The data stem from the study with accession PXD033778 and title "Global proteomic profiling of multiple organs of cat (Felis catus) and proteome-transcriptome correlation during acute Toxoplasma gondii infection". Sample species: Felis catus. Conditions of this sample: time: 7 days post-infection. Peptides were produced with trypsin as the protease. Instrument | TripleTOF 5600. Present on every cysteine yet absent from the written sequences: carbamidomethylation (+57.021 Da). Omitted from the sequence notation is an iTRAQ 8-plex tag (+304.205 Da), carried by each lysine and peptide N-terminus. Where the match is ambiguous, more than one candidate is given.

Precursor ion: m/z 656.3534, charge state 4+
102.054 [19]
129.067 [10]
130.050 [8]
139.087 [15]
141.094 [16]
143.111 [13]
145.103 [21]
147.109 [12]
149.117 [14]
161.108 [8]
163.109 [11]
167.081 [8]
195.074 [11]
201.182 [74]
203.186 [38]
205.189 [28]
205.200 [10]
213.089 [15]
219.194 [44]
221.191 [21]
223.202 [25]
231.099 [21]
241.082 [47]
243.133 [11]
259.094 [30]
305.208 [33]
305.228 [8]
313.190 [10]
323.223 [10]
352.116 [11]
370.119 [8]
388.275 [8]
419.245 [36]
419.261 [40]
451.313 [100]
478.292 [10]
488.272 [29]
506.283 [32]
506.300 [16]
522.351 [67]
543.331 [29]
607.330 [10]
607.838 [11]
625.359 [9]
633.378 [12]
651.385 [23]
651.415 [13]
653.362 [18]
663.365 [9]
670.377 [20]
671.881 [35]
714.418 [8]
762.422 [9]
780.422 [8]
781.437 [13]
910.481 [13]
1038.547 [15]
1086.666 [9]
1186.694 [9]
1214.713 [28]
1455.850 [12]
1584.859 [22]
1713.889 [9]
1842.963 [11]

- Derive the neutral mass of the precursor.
  With 1.00728 as the proton mass, (m/z − 1.00728) × 4 = 2621.384 Da.

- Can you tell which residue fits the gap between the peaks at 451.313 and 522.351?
  The gap is 71.038, which matches alanine (A), residue mass 71.037.

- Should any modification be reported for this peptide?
  No, none.

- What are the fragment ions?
  451.313 -> y1, 522.351 -> y2, 419.261 -> b1, 671.881 -> b6^2, 506.283 -> b2, 488.272 -> b2-H2O, 543.331 -> b4^2, 1214.713 -> b5, 1584.859 -> b8, 102.054 -> imm E, 653.362 -> b3, 1455.850 -> b7, 633.378 -> y3-H2O, 1842.963 -> b10, 478.292 -> a2, 625.359 -> a3, 762.422 -> y4-H2O, 663.365 -> b6-NH3^2

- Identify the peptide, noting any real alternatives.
  NSFKEQLEEEEEAK [99%]

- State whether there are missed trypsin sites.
  Yes, 1: after K4.

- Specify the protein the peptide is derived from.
  Myosin-9 (MYH9, A0ABI7YXZ1), residues 1360 to 1373.

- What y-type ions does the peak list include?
  y1 and y2.

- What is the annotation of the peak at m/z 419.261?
  The ion observed at m/z 419.261 is b1. It represents the first residue (N), charge 1+.